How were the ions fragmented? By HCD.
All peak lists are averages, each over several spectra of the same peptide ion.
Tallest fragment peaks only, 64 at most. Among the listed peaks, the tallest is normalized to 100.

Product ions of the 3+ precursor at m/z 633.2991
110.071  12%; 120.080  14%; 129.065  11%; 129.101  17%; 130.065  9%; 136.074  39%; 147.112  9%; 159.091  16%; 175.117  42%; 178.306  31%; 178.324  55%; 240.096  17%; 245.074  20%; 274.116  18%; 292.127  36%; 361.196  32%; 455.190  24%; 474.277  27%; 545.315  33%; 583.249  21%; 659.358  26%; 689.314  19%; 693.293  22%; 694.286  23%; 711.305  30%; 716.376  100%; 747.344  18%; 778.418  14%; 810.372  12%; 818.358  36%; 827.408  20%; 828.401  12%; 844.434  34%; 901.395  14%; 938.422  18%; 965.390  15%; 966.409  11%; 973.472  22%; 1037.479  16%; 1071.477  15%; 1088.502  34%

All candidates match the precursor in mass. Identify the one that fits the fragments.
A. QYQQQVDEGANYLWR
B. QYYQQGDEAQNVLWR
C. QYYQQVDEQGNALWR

It's C: QYYQQVDEQGNALWR.

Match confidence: near certain, 99%
Peaks accounted for:
Imm-Y: 136.074
Imm-W: 159.091
y1: 175.117
DE internal: 245.074
b2-H2O: 274.116
b2: 292.127
y2: 361.196
b3: 455.190
y3: 474.277
y4: 545.315
b4: 583.249
y5: 659.358
b5-H2O: 693.293
b5-NH3: 694.286
b5: 711.305
y6: 716.376
b6: 810.372
y7-NH3: 827.408
y7-NH3 M+1: 828.401
y7: 844.434
y8: 973.472
y9-NH3: 1071.477
y9: 1088.502